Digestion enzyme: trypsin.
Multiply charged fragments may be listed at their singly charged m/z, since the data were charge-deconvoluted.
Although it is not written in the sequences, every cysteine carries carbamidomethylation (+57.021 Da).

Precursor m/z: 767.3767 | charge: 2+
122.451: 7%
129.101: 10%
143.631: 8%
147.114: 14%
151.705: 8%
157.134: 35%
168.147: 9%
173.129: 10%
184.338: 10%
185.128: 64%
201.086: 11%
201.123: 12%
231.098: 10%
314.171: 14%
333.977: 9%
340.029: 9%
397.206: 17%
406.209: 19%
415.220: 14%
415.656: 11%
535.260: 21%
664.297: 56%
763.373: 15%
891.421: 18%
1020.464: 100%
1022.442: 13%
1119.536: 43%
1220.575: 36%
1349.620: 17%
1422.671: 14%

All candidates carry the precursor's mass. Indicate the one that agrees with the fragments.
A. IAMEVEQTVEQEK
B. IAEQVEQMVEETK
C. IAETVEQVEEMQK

It's C: IAETVEQVEEMQK.

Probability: 99%
Fragment annotation: 129.101 y1-H2O | 147.114 y1 | 157.134 a2 | 173.129 internal TV-CO | 185.128 b2 | 201.086 internal AE | 201.123 internal TV | 231.098 internal ET | 314.171 b3 | 397.206 b4-H2O | 406.209 y3 | 415.220 b4 | 535.260 y4 | 664.297 y5 | 763.373 y6 | 891.421 y7 | 1020.464 y8 | 1119.536 y9 | 1220.575 y10 | 1349.620 y11